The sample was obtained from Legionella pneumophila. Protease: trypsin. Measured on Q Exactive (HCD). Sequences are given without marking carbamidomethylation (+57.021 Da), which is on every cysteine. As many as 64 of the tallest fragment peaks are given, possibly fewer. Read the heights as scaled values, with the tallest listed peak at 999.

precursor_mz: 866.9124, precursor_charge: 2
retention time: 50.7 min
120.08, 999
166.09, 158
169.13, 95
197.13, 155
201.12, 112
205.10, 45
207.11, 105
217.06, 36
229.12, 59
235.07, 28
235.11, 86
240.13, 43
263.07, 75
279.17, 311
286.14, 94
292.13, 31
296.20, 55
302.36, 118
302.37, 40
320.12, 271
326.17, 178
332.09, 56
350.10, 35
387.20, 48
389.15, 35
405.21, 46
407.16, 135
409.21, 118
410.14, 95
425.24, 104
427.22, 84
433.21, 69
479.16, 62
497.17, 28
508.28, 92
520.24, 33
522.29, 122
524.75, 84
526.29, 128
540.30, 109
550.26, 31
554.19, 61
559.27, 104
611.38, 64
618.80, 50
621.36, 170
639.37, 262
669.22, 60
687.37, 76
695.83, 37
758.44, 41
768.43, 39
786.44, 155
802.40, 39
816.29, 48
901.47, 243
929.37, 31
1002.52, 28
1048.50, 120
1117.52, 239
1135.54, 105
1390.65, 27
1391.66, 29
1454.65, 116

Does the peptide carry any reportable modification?
Yes, the peptide carries oxidation on M9.

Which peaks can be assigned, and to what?
ion	m/z
y1	166.09
y2	279.17
b2	197.13
b3	296.20
b4	425.24
b5	526.29
b6	639.37
b7	786.44
b8	901.47
b9	1048.50
b10	1135.54
b13	1454.65
y4-H2O	433.21
y8-H2O	929.37
b5-H2O	508.28
b6-H2O	621.36
b7-H2O	768.43
b10-H2O	1117.52
b13-CH4SO	1390.65
a2	169.13
a6	611.38
a7	758.44
VE-CO internal	201.12
FG internal	205.10
SF-CO internal	207.11
M(+15.99)S-H2O internal	217.06
VE internal	229.12
M(+15.99)S internal	235.07
SF internal	235.11
DM(+15.99) internal	263.07
GDL internal	286.14
SFG internal	292.13
FGD internal	320.12
PVE internal	326.17
DM(+15.99)S-H2O internal	332.09
DM(+15.99)S internal	350.10
SFGD internal	407.16
FDM(+15.99) internal	410.14
PVET internal	427.22
FDM(+15.99)S internal	497.17
PVETI internal	540.30
PVETIF internal	687.37
imm(F)	120.08
b13-CH4SO isotope	1391.66

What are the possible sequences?
#1 VPVETIFDM(+15.99)SFGDLF: 99%

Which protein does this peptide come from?
SulP family inorganic anion transporter (O6C86_09865, A0AAP3MBR8), residues 594 to 608; the same sequence is also encoded elsewhere (other genes: 5).

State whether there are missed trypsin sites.
It has none.

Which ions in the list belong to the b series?
b2, b3, b4, b5, b6, b7, b8, b9, b10 and b13.